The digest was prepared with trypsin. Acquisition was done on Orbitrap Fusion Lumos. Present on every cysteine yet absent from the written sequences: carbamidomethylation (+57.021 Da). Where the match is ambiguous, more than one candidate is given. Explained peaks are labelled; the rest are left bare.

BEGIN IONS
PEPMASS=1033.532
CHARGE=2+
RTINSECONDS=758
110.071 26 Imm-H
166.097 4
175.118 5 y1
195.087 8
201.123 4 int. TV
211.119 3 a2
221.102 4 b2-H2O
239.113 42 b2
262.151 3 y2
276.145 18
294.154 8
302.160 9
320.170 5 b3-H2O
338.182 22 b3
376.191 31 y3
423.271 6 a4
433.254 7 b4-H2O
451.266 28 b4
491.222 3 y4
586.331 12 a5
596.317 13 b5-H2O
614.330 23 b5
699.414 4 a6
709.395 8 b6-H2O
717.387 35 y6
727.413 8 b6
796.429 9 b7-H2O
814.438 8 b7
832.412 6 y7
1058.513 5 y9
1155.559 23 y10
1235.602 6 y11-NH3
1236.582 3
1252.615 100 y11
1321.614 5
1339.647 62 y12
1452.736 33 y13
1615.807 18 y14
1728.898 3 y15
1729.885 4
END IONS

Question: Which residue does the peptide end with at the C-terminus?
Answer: R (arginine).

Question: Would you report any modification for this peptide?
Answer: No, none to report.

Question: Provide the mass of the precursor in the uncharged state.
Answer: Neutral mass = 2 × (m/z − 1.00728) = 2065.049 Da.

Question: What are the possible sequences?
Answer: HTVLYISPPPEDLLDNSR
Estimated confidence: near certain, 99%

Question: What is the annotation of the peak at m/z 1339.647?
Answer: m/z 1339.647 is labelled y12, which refers to the last 12 residues (SPPPEDLLDNSR), charge 1+.

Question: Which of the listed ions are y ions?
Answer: y1, y2, y3, y4, y6, y7, y9, y10, y11, y12, y13, y14 and y15.